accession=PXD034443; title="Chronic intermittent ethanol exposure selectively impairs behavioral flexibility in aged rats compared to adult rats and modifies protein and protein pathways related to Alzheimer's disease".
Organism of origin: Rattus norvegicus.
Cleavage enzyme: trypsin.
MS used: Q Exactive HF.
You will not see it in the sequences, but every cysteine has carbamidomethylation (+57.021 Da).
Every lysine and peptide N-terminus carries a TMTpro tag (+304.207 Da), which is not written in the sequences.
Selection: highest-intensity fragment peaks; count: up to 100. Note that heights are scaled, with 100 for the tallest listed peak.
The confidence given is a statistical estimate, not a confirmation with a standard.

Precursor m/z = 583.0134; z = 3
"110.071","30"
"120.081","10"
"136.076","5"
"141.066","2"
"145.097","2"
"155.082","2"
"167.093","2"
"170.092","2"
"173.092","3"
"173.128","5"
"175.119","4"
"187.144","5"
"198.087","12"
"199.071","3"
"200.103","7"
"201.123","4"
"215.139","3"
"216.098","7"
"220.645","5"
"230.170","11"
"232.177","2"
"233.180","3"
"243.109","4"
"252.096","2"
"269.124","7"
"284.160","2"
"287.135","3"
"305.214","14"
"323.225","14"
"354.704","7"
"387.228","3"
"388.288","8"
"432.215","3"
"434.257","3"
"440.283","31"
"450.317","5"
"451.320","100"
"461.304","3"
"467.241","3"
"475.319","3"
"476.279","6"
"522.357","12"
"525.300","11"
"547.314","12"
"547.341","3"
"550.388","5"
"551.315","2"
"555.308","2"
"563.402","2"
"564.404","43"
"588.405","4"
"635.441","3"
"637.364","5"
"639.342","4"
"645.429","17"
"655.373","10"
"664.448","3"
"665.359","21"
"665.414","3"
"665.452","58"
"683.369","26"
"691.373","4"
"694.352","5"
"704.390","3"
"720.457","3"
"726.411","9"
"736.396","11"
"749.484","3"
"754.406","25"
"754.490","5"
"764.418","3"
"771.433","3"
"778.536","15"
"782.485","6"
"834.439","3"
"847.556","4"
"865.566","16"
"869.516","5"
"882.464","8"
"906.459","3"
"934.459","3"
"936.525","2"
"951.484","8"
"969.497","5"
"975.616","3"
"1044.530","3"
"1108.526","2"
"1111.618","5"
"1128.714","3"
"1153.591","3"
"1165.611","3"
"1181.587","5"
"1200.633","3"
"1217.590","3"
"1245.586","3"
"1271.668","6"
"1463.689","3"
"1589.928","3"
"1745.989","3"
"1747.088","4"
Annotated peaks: [(451.320, "y1"), (564.404, "y2"), (665.452, "y3"), (778.536, "y4"), (865.566, "y5"), (525.300, "b2"), (683.369, "b4"), (754.406, "b5"), (882.464, "b6"), (969.497, "b7"), (847.556, "y5-H2O"), (975.616, "y6-H2O"), (665.359, "b4-H2O"), (736.396, "b5-H2O"), (951.484, "b7-H2O"), (1165.611, "b9-H2O"), (440.283, "a1"), (655.373, "a4"), (726.411, "a5"), (145.097, "TA-CO internal"), (155.082, "TA-H2O internal"), (173.092, "TA internal"), (173.128, "SL-CO internal"), (187.144, "LT-CO internal"), (198.087, "QS-H2O internal"), (200.103, "AQ internal"), (201.123, "SL internal"), (215.139, "LT internal"), (216.098, "QS internal"), (269.124, "AQS-H2O internal"), (287.135, "AQS internal"), (136.076, "immonium Y"), (305.214, "cleaved tag")]
Match: YGGTAQSLTLK 99%
Mods: only the fixed ones | Elemental formula: C66[13C]14H133N15[15N]4O23 | Protein: AP-2 complex subunit alpha (Ap2a1, A0A8I6A4J2) | Protein positions: 886-896 | Precursor neutral mass: 1746.018 Da | Order not fixed by the main ion series: Y1-G2, G3-T4